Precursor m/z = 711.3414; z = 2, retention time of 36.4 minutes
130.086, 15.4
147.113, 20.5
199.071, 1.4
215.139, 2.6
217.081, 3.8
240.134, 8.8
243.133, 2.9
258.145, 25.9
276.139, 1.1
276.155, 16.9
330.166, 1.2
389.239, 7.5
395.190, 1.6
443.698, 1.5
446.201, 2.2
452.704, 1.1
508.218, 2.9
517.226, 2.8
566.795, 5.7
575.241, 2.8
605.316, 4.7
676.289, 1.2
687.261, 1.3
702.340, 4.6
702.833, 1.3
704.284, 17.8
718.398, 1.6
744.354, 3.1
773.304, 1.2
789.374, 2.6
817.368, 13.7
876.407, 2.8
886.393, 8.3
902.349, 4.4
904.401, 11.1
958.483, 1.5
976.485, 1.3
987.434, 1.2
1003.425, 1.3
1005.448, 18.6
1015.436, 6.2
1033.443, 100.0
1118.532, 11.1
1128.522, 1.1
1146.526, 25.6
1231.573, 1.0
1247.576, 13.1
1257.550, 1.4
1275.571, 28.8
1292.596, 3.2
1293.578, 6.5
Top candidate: SSDREEISEIEK
Match confidence: near certain, 99%
Modified residues: none
Monoisotopic mass: 1420.6682 Da
Precursor mass error: +0.1 ppm
Matched intensity: 92%
Bond coverage: 9 of 11
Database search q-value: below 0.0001
Source protein: Sucrose synthase (KK1_027196, A0A151S836)
Observed mass: 1420.668 Da
Fragment assignments: b9 (1033.443); b11 (1275.571); y2-H2O (258.145); b10 (1146.526); y1 (147.113); a9 (1005.448); b6 (704.284); y2 (276.155); y1-NH3 (130.086); b7 (817.368); a11 (1247.576); b8 (904.401); a10 (1118.532); b8-H2O (886.393); y3 (389.239); b9-H2O (1015.436); y9²⁺ (566.795); y5 (605.316); prec-H2O²⁺ (702.340); int(SE) (217.081); b9-H2O²⁺ (508.218); int(EI) (243.133); b9²⁺ (517.226); a8 (876.407); b5 (575.241); a7 (789.374); int(EI-CO) (215.139); b4 (446.201); y6 (718.398); b8-H2O²⁺ (443.698); int(SE-H2O) (199.071); b11-H2O (1257.550); b6-NH3 (687.261); y8 (976.485); prec-NH3²⁺ (702.833); a6 (676.289); int(EIS) (330.166); b10-H2O (1128.522); b8²⁺ (452.704)

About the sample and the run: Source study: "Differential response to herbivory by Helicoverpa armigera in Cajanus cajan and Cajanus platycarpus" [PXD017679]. The sample comes from Cajanus cajan. Conditions of this sample: material: leaf. Peptides were generated by digestion with trypsin. These spectra were measured on Q Exactive HF.